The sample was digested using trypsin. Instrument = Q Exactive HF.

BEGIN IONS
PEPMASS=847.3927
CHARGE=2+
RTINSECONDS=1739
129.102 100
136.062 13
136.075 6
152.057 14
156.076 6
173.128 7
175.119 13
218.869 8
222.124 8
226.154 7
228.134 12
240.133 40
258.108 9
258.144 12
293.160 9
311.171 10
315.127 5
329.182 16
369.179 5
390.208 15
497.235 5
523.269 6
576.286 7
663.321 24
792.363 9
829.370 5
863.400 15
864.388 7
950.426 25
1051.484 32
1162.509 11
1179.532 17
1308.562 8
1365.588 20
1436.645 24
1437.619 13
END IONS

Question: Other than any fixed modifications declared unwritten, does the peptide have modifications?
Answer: No, none to report.

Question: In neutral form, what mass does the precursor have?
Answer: 1692.771 Da, calculated as (m/z − 1.00728) × 2.

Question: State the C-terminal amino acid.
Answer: R = arginine.

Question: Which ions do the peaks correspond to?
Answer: y1 +R (175.119); y4 +GTG (390.208); y5 +W (576.286); y6 +S (663.321); y7 +E (792.363); y8 +A (863.400); y9 +S (950.426); y10 +T (1051.484); y11 +Q (1179.532); y12 +E (1308.562); y13 +G (1365.588); y14 +A (1436.645); b2 +EK (258.144); b3 +A (329.182); y11-NH3 (1162.509); b2-H2O (240.133); b3-H2O (311.171); b4-NH3 (369.179); b5-H2O (497.235); int EQ (258.108); int GEQ (315.127)

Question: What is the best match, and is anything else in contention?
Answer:
1) EKAGEQTSAESWGTGR (high)